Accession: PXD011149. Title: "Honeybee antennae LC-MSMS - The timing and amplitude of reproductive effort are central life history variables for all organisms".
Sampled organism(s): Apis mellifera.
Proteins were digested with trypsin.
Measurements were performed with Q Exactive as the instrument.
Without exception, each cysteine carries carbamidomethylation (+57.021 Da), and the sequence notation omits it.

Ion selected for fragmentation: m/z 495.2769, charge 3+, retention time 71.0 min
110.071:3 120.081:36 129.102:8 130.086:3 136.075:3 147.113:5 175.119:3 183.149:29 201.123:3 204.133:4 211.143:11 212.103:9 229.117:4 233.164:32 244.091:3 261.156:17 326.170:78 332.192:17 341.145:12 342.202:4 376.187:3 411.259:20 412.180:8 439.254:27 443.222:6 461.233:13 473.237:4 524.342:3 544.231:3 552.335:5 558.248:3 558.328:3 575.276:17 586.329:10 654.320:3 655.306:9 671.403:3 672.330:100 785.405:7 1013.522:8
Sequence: FIPIDILPNEAGGK
Posterior probability: 0.99
Mods: none; Theoretical neutral mass: 1482.8082 Da; Taxon: Apis mellifera; Residues whose order the peaks leave open: F1-I2, P3-I4, D5-I6, A11-G12
Marked peaks: 120.081 immonium F, 129.102 y1-H2O, 130.086 y1-NH3, 147.113 y1, 183.149 internal IP-CO, 201.123 internal ID-CO, 204.133 y2, 211.143 internal IP, 212.103 internal PN, 229.117 internal ID, 233.164 a2, 244.091 internal NE, 261.156 b2, 326.170 internal PID, 332.192 y4, 341.145 internal PNE, 342.202 internal IDI, 412.180 internal PNEA, 439.254 internal IPID, 443.222 y5-H2O, 461.233 y5, 552.335 internal PIDIL, 558.248 y6-NH3, 575.276 y6, 654.320 y7-H2O, 655.306 y7-NH3, 672.330 y7, 785.405 y8, 1013.522 y10